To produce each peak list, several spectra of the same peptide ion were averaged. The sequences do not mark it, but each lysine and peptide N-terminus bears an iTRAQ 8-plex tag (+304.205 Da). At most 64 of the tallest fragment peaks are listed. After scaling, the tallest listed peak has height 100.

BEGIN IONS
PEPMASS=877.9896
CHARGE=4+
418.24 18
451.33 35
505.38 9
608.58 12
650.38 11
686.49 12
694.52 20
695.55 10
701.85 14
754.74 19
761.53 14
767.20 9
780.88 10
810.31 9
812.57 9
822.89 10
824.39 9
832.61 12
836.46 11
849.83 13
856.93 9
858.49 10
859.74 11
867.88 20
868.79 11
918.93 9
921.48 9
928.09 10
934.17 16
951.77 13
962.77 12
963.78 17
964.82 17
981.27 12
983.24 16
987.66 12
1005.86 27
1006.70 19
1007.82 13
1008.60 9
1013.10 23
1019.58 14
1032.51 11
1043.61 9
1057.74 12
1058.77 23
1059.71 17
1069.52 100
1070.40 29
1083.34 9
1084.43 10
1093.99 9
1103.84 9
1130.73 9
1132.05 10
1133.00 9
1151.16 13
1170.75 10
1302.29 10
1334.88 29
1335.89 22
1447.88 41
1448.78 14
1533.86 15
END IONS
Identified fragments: y1 +K 451.33, y5²⁺ 418.24, y11²⁺ 686.49, y14²⁺ +LDI 856.93, b16²⁺ 1013.10, b17²⁺ +I 1069.52, b22²⁺ 1302.29
Top hit: GIMLGADQPVILHM[Oxidation]LDIPPAAEALN[Deamidated]GVK
Confidence in the match: moderate
Alternative assignments: GIM[Oxidation]LGADQPVILHMLDIPPAAEALN[Deamidated]GVK (very weak)

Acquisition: The specimen is from Arabidopsis thaliana. Which fragmentation method? CID. Low-resolution MS/MS; allow 0.5 m/z on fragment masses.